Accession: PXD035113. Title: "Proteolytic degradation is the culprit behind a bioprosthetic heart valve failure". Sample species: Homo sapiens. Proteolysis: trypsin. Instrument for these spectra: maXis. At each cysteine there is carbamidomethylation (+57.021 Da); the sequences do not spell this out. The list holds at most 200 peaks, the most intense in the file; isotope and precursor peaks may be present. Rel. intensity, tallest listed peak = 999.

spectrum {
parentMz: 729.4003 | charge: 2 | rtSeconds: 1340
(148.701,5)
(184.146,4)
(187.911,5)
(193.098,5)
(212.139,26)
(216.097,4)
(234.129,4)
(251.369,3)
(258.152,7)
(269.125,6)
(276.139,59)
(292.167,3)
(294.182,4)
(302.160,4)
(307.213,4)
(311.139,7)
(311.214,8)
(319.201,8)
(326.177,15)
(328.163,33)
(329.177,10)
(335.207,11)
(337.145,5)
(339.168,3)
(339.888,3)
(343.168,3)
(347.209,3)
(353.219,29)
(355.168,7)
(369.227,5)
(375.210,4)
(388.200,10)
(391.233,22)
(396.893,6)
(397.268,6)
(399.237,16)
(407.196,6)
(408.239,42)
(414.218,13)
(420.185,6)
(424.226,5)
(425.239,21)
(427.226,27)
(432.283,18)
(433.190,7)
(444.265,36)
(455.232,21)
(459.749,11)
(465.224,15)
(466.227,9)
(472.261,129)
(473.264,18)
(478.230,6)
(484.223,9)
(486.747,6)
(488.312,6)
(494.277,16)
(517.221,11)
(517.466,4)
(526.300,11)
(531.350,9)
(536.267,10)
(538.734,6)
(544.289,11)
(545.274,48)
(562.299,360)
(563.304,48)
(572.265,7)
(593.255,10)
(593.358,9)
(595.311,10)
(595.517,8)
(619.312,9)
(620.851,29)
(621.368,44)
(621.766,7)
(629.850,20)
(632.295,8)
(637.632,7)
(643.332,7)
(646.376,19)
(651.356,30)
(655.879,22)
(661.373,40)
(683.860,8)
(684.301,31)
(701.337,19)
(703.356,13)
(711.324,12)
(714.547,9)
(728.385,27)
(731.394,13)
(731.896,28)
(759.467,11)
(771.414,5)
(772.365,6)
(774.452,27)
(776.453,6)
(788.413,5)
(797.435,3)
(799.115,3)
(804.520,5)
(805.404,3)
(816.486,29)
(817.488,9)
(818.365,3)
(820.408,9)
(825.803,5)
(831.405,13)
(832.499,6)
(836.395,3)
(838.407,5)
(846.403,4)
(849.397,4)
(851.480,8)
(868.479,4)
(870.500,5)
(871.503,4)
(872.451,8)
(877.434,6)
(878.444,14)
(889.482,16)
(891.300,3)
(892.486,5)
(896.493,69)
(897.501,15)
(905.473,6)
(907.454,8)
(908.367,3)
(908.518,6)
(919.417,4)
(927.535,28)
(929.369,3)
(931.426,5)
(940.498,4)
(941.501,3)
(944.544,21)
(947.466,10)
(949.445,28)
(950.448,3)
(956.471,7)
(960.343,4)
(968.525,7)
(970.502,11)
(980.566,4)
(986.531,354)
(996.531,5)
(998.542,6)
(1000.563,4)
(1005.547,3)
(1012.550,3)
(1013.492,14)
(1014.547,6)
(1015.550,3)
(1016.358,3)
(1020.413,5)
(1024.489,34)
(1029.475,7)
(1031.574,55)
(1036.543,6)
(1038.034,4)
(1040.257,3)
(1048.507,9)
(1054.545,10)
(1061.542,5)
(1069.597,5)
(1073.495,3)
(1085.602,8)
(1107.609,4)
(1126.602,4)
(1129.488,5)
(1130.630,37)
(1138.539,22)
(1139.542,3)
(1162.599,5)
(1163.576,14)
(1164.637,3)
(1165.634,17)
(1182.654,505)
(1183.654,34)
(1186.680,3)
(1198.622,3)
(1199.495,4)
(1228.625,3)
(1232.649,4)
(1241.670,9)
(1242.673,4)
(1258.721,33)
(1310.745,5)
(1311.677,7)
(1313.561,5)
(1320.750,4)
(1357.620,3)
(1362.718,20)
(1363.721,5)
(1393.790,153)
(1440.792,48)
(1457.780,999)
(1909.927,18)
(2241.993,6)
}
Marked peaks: nothing assigned
Assignment: not identified